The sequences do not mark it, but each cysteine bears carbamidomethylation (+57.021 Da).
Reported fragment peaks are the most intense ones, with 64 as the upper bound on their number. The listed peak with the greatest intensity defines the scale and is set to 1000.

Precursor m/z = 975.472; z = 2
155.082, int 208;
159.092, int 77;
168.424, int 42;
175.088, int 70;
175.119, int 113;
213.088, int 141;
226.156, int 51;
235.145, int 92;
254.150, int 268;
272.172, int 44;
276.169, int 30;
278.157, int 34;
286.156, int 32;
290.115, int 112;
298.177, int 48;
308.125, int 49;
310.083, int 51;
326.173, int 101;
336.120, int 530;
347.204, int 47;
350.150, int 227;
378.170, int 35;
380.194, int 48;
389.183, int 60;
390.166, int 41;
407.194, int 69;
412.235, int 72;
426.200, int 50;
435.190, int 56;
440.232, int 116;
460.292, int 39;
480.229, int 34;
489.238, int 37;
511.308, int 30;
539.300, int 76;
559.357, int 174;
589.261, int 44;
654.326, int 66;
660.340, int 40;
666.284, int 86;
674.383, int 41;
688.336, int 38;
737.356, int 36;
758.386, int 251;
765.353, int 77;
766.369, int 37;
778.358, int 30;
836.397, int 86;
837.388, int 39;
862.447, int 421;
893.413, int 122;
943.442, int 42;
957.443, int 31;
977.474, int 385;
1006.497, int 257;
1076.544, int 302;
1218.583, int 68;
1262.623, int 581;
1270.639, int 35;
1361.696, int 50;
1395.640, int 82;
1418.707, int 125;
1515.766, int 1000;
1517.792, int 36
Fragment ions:
175.119 y1
276.169 y2
347.204 y3
460.292 y4
559.357 y5
674.383 y6
862.447 y8
977.474 y9
489.238 y9²⁺
1076.544 y10
1262.623 y11
1361.696 y12
1418.707 y13
1515.766 y14
758.386 y14²⁺
336.120 b3
435.190 b4
589.261 b6
688.336 b7
308.125 a3
407.194 a4
660.340 a7
155.082 internal-PG
254.150 internal-VPG
286.156 internal-VW
378.170 internal-DYV
440.232 internal-PGVW
539.300 internal-PGVWV
654.326 internal-PGVWVD
159.092 W immonium
Suggested sequence: GDYVPGVWVDGMDVLATR (high)
Theoretical neutral mass: 1948.9353 Da
Bonds covered: 14 of 17
Measured neutral mass: 1948.929 Da
Residues whose order the peaks leave open: G1-Y3, G11-M12

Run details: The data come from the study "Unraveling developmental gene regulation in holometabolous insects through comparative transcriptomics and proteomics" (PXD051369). Sample: Bombyx mori. Experimental condition: material: whole animal; time: pupa, day 3 post-pupation; stage: pupa. The proteins underwent trypsin digestion. Spectra were acquired by HCD fragmentation; the instrument was Orbitrap Exploris 480.